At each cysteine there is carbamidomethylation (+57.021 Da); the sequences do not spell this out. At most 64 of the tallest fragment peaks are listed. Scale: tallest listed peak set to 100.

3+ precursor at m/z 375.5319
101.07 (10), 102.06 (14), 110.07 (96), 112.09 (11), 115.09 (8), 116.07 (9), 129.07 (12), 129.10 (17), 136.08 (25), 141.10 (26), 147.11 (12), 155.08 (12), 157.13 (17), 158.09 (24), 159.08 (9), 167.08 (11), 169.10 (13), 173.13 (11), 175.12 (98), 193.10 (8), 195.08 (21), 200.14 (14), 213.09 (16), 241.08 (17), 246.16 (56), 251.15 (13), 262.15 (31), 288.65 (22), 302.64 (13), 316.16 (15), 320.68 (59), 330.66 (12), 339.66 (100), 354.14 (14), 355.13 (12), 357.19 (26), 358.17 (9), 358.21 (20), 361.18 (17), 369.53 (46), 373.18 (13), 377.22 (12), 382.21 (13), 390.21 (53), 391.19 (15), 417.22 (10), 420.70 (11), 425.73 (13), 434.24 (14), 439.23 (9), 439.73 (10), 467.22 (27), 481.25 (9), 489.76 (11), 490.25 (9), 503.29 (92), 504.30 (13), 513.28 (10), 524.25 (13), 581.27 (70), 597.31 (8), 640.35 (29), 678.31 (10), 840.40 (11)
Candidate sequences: {"QENLHLQSR": "99%"}
Intensity explained: 49%; Cleavages seen: 7 of 8; Observed mass: 1123.574 Da; Stretches of unproven order: Q1-E2
Ions assigned:
175.12 y(1)+
262.15 y(2)+
390.21 y(3)+
503.29 y(4)+
640.35 y(5)+
320.68 y(5)++
377.22 y(6)++
434.24 y(7)++
158.09 y(1)-NH3+
425.73 y(7)-NH3++
489.76 y(8)-H2O++
490.25 y(8)-NH3++
241.08 b(2)-NH3+
354.14 b(3)-H2O+
355.13 b(3)-NH3+
467.22 b(4)-H2O+
302.64 b(5)-H2O++
101.07 a(1)+
369.53 p-H2O+++
251.15 int. LH
102.06 imm. E
110.07 imm. H
112.09 imm. R-NH3

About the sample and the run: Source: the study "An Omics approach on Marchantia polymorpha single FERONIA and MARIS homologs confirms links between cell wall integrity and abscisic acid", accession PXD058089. The biological source of the sample is Marchantia polymorpha. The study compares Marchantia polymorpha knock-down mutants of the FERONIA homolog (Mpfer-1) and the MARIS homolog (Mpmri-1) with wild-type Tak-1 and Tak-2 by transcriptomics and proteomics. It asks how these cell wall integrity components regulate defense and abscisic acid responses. Sample details: run type: fraction series; material: thallus with rhizoids; pooled conditions: Tak-1, Tak-2, Mpfer-1, Mpmri-1; extract: strong cation exchange fractionation; fraction: SCX fraction 8. Digestion was done with trypsin. Instrument = Q Exactive Plus; fragmentation = HCD.